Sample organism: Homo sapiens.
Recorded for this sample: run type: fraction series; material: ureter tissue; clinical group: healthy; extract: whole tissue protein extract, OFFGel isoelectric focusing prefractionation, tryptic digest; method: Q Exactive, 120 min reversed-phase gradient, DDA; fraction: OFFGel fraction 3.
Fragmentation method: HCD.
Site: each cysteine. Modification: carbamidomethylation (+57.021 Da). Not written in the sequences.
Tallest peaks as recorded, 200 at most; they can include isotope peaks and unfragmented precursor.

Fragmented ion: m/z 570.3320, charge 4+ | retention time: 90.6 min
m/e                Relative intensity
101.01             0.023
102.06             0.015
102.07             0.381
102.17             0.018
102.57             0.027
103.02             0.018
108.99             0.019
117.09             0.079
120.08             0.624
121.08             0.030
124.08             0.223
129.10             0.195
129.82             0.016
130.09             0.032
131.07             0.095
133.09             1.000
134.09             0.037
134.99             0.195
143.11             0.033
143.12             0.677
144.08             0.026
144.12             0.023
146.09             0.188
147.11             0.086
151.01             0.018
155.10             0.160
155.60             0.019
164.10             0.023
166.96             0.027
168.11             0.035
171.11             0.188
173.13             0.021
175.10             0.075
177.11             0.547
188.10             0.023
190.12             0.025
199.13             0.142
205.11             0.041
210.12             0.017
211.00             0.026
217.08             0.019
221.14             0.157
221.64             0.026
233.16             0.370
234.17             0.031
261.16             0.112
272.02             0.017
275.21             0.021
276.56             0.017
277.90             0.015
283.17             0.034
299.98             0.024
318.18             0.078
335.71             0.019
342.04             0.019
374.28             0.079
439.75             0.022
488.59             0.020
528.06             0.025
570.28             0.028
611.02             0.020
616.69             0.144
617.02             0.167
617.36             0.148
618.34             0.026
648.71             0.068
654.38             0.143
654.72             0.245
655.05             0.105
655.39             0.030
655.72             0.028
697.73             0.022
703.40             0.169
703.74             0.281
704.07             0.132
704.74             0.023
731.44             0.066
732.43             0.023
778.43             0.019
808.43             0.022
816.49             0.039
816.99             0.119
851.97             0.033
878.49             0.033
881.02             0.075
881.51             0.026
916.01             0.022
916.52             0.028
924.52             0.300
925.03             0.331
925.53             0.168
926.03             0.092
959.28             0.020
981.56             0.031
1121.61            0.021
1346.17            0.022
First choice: GLFLSEGLKLVDKFLEDVKK, 99%
PTMs: none; Formula: C107H176N24O30; Error: +0.2 ppm; Bond coverage: 12 of 19; Protein match: Alpha-1-antitrypsin (SERPINA1, P01009); Location: 141-160; Protein's organism: Homo sapiens; Precursor neutral mass: 2277.299 Da; Order taken from the database: G1-L2, G7-V11, D12-K13, E16-D17
Assignments: imm E 102.06, imm F 120.08, imm F isotope 121.08, y(1)-H2O 129.10, y(1)-NH3 130.09, a(2) 143.12, a(2) isotope 144.12, y(1) 147.11, b(2) 171.11, y(2) 275.21, b(3) 318.18, y(3) 374.28, y(7)++ 439.75, y(16)+++ 616.69, y(16)+++ isotope 617.02, y(5) 618.34, y(17)+++ 654.38, y(17)+++ isotope 654.72, y(17)+++ 2nd isotope 655.05, y(18)+++ 703.40, y(18)+++ isotope 703.74, y(18)+++ 2nd isotope 704.07, y(6) 731.44, y(14)++ 816.49, y(7) 878.49, y(15)++ 881.02, y(16)-NH3++ 916.01, y(16)++ 924.52, y(16)++ isotope 925.03, y(16)++ 2nd isotope 925.53, y(16)++ 3rd isotope 926.03, y(9) 1121.61